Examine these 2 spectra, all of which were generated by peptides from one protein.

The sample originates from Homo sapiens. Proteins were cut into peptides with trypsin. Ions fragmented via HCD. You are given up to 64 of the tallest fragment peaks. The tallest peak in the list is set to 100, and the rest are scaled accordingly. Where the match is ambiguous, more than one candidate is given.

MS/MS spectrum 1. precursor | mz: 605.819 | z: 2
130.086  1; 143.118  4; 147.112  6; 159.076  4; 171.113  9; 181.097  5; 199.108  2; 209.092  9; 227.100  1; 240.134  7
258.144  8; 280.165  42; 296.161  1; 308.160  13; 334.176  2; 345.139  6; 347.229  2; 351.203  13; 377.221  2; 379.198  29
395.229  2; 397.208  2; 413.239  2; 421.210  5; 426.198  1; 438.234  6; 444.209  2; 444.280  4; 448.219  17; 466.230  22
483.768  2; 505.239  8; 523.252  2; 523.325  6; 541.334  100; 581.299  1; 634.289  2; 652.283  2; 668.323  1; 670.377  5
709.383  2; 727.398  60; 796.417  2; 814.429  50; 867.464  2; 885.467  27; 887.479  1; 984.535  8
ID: EPVASGEPPTVK (99%)
Marked peaks: 541.334 y5+; 727.398 y7+; 814.429 y8+; 379.198 b4-H2O+; 885.467 y9+; 466.230 b5-H2O+; 308.160 b3-H2O+; 171.113 int VA; 209.092 b2-H2O+; 258.144 int VAS; 984.535 y10+; 240.134 int VAS-H2O; 523.325 y5-H2O+; 345.139 int ASGE; 147.112 y1+; 670.377 y6+; 159.076 int AS; 444.280 y4+; 143.118 int VA-CO; 395.229 int PPTV; 199.108 a2+; 523.252 b6-H2O+; 397.208 b4+; 709.383 y7-H2O+; 867.464 y9-H2O+; 796.417 y8-H2O+; 347.229 y3+; 483.768 y10-H2O++; 130.086 y1-NH3+; 296.161 int PPT; 227.100 b2+

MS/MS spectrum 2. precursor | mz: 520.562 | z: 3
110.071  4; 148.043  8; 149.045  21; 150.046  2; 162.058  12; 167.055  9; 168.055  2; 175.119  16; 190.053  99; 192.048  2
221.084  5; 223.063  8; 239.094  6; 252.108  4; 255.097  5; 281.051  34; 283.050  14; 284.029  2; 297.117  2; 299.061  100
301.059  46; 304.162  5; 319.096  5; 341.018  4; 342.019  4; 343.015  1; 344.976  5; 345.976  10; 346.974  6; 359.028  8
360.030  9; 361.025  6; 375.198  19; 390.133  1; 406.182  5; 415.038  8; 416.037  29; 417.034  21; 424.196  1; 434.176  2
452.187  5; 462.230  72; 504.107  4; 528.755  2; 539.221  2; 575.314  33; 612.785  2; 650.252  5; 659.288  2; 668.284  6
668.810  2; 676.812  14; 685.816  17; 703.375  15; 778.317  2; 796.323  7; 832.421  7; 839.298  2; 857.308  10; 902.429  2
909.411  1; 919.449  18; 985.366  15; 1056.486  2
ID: (ac)-M(ox)EANHSEQLSAER (99%)
Marked peaks: 190.053 b1+; 462.230 y4+; 575.314 y5+; 375.198 y3+; 919.449 y8+; 685.816 y12++; 175.119 y1+; 985.366 b8+; 703.375 y6+; 676.812 y12-H2O++; 162.058 a1+; 857.308 b7+; 832.421 y7+; 452.187 int EANH; 304.162 y2+; 319.096 b2+; 255.097 b2-CH4SO+; 252.108 int NH; 110.071 imm(H); 528.755 y9++; 902.429 y8-NH3+; 839.298 b7-H2O+; 612.785 y11-NH3++; 390.133 b3+

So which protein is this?
Beta-taxilin (TXLNB, Q8N3L3).

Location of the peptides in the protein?
MEANHSEQLSAER (1-13), EPVASGEPPTVK (112-123).

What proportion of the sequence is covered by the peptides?
4% of the sequence (25 out of 684 residues).